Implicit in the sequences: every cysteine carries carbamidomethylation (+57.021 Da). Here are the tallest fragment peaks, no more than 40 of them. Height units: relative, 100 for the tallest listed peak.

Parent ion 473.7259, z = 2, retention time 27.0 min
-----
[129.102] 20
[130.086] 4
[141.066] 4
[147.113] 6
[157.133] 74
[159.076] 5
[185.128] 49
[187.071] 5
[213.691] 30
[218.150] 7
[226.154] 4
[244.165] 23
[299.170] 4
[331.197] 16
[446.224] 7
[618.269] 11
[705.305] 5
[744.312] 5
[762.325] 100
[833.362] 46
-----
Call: LAGSGDDSPK (confidence 99%)
Modifications: none
Formula: C38H63N11O17
Monoisotopic mass: 945.4403 Da
Mass error: -3.3 ppm
Intensity explained: 87%
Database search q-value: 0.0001
Species: Mus musculus
Order not shown by the fragments: G5-D6
Assigned peaks:
- 129.102: y1-H2O
- 130.086: y1-NH3
- 147.113: y1
- 157.133: a2
- 185.128: b2
- 226.154: y2-H2O
- 244.165: y2
- 331.197: y3
- 446.224: y4
- 618.269: y6
- 705.305: y7
- 744.312: y8-H2O
- 762.325: y8
- 833.362: y9

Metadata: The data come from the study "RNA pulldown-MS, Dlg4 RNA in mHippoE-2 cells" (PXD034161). Sample from Mus musculus. Digestion was done with trypsin. Spectra from Q Exactive HF.